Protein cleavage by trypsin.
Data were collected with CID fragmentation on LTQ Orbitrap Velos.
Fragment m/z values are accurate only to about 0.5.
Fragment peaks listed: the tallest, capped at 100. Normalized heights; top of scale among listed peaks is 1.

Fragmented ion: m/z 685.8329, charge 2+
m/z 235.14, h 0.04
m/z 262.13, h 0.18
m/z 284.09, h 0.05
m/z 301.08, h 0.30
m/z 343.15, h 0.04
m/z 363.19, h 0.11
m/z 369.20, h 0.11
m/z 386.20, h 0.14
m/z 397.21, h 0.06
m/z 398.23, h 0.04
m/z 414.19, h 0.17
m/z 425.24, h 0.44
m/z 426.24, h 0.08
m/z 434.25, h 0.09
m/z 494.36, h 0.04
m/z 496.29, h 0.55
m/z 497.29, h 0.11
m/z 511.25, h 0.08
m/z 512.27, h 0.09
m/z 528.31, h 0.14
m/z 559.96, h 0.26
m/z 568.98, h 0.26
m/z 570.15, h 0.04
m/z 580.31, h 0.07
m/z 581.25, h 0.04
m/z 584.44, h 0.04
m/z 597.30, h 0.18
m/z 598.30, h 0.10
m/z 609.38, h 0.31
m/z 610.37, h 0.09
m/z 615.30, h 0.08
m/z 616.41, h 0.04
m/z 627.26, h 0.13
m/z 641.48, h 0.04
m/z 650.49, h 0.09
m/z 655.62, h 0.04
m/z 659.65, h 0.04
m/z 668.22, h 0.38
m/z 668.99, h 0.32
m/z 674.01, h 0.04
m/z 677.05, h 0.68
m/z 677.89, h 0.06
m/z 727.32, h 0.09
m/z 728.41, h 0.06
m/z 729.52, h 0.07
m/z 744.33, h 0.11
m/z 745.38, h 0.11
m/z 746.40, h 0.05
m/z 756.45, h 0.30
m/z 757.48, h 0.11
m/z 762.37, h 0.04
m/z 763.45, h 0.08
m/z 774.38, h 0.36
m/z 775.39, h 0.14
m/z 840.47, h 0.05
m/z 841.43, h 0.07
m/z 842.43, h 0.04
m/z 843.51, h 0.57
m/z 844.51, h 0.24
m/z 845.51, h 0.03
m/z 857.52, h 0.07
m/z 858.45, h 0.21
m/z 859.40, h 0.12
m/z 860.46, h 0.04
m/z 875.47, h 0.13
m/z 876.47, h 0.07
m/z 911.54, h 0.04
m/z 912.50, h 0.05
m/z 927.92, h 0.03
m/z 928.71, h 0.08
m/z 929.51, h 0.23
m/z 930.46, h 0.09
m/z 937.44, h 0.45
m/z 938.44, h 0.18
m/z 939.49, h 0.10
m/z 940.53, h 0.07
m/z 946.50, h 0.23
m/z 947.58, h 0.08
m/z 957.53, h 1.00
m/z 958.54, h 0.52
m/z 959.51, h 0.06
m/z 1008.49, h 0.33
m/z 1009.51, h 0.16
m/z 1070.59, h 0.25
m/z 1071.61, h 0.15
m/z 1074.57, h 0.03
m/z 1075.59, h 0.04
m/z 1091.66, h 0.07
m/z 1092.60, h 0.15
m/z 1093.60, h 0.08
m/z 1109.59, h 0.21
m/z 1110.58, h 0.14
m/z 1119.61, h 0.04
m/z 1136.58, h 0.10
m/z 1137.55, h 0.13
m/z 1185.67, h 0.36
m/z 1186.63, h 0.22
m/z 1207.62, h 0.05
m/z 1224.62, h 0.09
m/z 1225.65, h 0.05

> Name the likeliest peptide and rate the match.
{"ANDLNSFLAYDK": "confident"}

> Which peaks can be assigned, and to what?
957.53,y8
677.05,prec-H2O^2
843.51,y7
496.29,y4
958.54,y8 isotope
425.24,y3
1185.67,y10
609.38,y5
756.45,y6
301.08,b3
1070.59,y9
844.51,y7 isotope
946.50,b9
929.51,b9-NH3
1186.63,y10 isotope
858.45,b8-NH3
1109.59,b10
597.30,b6-H2O
262.13,y2
414.19,b4
1092.60,b10-NH3
1071.61,y9 isotope
528.31,b5
386.20,a4
1110.58,b10 isotope
875.47,b8
859.40,b8-NH3 isotope
745.38,b7-NH3
757.48,y6 isotope
497.29,y4 isotope
744.33,b7-H2O
930.46,b9-NH3 isotope
610.37,y5 isotope
1224.62,b11
650.49,y11^2
426.24,y3 isotope
947.58,b9 isotope
1093.60,b10-NH3 isotope
615.30,b6
511.25,b5-NH3
857.52,b8-H2O
876.47,b8 isotope
1091.66,b10-H2O
397.21,b4-NH3
284.09,b3-NH3
1207.62,b11-NH3
1225.65,b11 isotope
746.40,b7-NH3 isotope
762.37,b7
616.41,b6 isotope

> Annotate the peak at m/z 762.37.
m/z 762.37 is assigned as b7, that is, the first 7 residues (ANDLNSF), charge 1+.